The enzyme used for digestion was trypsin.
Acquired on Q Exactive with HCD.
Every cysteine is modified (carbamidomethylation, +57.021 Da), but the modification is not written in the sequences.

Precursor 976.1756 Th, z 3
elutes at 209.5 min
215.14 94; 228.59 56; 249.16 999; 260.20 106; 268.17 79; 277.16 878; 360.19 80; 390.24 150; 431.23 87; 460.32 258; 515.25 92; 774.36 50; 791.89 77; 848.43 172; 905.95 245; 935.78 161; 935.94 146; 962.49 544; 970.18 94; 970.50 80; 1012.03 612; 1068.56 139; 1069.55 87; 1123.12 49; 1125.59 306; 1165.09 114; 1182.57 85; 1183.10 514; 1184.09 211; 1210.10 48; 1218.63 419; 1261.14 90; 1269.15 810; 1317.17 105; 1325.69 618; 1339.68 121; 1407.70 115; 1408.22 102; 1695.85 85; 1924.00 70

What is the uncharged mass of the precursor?
2925.505 Da, from (m/z − 1.00728) × 3.

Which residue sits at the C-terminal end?
Lysine, i.e. K.

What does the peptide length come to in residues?
Peptide length = 26 residues.

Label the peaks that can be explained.
260.20 y2 +IK
460.32 y4 +SL
1339.68 y12
791.89 y14 2+ +QD
1695.85 y15 +L
848.43 y15 2+
905.95 y16 2+ +N(deam)
1924.00 y17 +L
962.49 y17 2+
1012.03 y18 2+ +V
1068.56 y19 2+ +L
1125.59 y20 2+ +N
1183.10 y21 2+ +D
1218.63 y22 2+ +A
1269.15 y23 2+ +T
1325.69 y24 2+ +L
277.16 b2 +IY
390.24 b3 +L
1210.10 y22-NH3 2+
1317.17 y24-NH3 2+
774.36 b7-NH3
249.16 a2
970.18 precursor-H2O 3+
970.50 precursor-NH3 3+
215.14 LT internal

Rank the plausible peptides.
IYLTADNLVLN(deam)LQDESFTRGSDSLIK
Estimated probability: 0.98

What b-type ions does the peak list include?
b2 and b3.

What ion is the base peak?
The identity of the m/z 249.16 peak is a2: the first 2 residues (IY), charge 1+, minus CO.

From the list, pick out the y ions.
y2, y4, y12, y14, y15, y16, y17, y18, y19, y20, y21, y22, y23 and y24.

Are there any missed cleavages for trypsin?
1 left uncut: after R19.